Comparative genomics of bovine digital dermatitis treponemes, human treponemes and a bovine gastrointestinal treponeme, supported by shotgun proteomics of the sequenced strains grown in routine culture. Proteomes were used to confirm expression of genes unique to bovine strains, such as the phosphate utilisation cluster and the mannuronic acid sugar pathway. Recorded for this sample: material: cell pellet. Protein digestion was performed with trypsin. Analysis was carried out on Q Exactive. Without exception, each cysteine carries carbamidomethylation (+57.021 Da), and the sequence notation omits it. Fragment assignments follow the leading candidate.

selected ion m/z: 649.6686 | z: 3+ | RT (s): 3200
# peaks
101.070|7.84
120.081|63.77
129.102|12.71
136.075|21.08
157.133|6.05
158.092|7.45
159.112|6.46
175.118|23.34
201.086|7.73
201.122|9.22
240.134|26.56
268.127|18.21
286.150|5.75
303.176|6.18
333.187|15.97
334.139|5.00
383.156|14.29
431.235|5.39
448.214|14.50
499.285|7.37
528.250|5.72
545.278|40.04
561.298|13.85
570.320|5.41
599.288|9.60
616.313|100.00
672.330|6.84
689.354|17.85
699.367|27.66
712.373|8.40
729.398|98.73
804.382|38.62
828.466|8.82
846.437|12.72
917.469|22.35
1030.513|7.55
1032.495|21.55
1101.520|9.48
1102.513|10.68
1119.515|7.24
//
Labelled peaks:
ion	m/z
Imm-Q	101.070
Imm-F	120.081
y1-NH3+	158.092
y1+	175.118
internal AE	201.086
b2-H2O+	240.134
y2-NH3+	286.150
y2+	303.176
internal FAD	334.139
y3+	431.235
b4+	499.285
y4-NH3+	528.250
y4+	545.278
b5+	570.320
y5-NH3+	599.288
y5+	616.313
b6+	699.367
y6-NH3+	712.373
y6+	729.398
y7+	828.466
b7+	846.437
b8+	917.469
b9+	1032.495
b10-H2O+	1101.520
Best hit: KEQIAEFADSVIANQQR
Est. probability: 99%
Also possible: none in contention
Chemical formula: C83H135N25O29 | Monoisotopic mass: 1945.9858 Da | Precursor mass error: -0.9 ppm | Share of listed intensity explained: 71% | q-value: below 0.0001 | Source protein: Alcohol dehydrogenase iron-type/glycerol dehydrogenase GldA domain-containing protein (HMPREF9195_01866, A0AA87NKV4) | Location: 332-348 | Precursor neutral mass: 1945.984 Da | Order not shown by the fragments: K1-I4